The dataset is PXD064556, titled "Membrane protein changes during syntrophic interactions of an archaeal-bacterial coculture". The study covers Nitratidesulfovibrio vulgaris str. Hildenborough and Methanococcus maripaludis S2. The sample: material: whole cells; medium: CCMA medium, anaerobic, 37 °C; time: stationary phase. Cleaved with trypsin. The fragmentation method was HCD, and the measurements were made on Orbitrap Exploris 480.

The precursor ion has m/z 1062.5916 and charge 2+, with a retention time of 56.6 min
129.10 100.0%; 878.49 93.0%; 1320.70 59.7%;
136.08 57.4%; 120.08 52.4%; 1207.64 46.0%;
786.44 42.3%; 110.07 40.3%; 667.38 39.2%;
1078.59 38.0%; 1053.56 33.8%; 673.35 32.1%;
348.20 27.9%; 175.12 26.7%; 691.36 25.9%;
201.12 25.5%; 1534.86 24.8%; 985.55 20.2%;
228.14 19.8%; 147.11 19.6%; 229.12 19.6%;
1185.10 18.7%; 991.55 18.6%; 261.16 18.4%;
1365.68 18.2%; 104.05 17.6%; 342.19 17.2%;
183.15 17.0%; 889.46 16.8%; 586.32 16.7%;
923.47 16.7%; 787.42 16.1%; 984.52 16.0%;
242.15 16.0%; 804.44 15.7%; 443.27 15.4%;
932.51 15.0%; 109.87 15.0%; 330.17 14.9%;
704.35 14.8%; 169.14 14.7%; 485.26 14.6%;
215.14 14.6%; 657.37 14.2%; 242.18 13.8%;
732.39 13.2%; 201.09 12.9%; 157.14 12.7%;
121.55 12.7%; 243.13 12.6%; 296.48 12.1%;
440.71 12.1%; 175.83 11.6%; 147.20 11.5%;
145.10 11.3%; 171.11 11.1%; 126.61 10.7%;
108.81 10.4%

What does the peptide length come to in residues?
It has 18 residues.

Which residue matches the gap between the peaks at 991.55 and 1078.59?
The gap is 87.04, which matches serine (S), residue mass 87.03.

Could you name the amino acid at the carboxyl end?
K, lysine.

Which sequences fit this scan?
SLFLETLIESLPNPLFYK (prob. 0.99)

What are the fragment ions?
imm. F	120.08
y1-H2O	129.10
imm. Y	136.08
y1	147.11
b2	201.12
internal TL	215.14
internal LE	243.13
internal LF	261.16
b3	348.20
b4-H2O	443.27
y5	667.38
b6-H2O	673.35
b6	691.36
b7-H2O	786.44
b7	804.44
y7	878.49
y8	991.55
y9	1078.59
y10	1207.64
y11	1320.70
y13	1534.86

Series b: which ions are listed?
b2, b3, b6 and b7.

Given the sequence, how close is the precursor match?
Computed m/z 1062.5850, giving +6.2 ppm error.

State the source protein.
Response regulator/sensory box/GGDEF domain/EAL domain protein (DVU_0408, Q72F10, Nitratidesulfovibrio vulgaris), residues 167 to 184.

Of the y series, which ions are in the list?
y1, y5, y7, y8, y9, y10, y11 and y13.